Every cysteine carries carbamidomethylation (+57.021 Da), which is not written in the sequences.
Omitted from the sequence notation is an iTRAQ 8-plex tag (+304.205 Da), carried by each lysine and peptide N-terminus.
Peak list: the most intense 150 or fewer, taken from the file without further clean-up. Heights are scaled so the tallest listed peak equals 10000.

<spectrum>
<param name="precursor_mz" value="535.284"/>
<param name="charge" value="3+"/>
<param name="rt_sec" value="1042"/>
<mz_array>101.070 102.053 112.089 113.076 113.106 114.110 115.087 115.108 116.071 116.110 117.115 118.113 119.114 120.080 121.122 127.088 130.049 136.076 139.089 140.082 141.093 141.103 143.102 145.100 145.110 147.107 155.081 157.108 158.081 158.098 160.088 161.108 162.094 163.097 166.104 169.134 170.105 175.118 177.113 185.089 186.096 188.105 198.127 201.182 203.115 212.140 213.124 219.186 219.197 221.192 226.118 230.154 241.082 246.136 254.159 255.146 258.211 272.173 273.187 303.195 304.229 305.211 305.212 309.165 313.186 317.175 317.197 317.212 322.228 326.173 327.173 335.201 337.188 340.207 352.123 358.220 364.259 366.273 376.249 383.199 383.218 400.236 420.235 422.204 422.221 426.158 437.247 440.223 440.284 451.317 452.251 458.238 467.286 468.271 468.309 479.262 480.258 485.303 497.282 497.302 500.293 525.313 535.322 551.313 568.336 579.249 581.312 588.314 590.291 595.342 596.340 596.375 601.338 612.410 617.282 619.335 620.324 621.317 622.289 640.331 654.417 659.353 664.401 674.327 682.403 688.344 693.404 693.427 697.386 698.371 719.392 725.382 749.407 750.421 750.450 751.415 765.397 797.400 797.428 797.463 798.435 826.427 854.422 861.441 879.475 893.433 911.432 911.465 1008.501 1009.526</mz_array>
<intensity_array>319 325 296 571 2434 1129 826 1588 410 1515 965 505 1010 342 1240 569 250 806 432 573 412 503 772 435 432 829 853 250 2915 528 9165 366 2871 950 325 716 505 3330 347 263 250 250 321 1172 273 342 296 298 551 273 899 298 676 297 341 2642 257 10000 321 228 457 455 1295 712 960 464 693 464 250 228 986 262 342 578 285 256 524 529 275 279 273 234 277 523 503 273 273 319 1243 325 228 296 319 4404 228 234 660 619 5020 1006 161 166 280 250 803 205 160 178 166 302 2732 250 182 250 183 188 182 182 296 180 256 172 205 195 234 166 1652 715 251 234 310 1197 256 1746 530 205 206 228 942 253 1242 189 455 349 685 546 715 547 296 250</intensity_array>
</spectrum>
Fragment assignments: 175.118: y1+ | 272.173: y2+ | 400.236: y3+ | 497.282: y4+ | 693.404: y6+ | 750.421: y7+ | 879.475: y8+ | 468.271: b1+ | 596.340: b2+ | 725.382: b3+ | 854.422: b4+ | 911.432: b5+ | 1008.501: b6+ | 157.108: y1-H2O+ | 254.159: y2-H2O+ | 255.146: y2-NH3+ | 383.199: y3-NH3+ | 480.258: y4-NH3+ | 861.441: y8-H2O+ | 893.433: b5-H2O+ | 440.284: a1+ | 568.336: a2+ | 697.386: a3+ | 826.427: a4+ | 127.088: internal-GP-CO | 155.081: internal-GP | 226.118: internal-PQ | 101.070: imm Q | 112.089: imm R-NH3 | 136.076: imm Y | 305.212: tag ion | 113.106: reporter ion | 114.110: reporter ion | 115.108: reporter ion | 116.110: reporter ion | 117.115: reporter ion | 118.113: reporter ion | 119.114: reporter ion | 121.122: reporter ion
ID: YQEEGPVPQPR - 99%
Mods: only the fixed ones
Formula: C64[13C]7H110N19[15N]O22
Calculated monoisotopic mass: 1602.8309 Da
Backbone bonds with an ion: 10 of 10
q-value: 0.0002
Source protein: Tight junction protein 2 (Tjp2, Q9Z0U1)
Position in protein: 459-469
Organism: Mus musculus
Neutral mass: 1602.830 Da

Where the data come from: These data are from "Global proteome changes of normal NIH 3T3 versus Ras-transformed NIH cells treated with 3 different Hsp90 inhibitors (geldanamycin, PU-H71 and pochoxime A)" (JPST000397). organism=Mus musculus. Protease for the digest: trypsin. MS/MS acquired on TripleTOF 5600.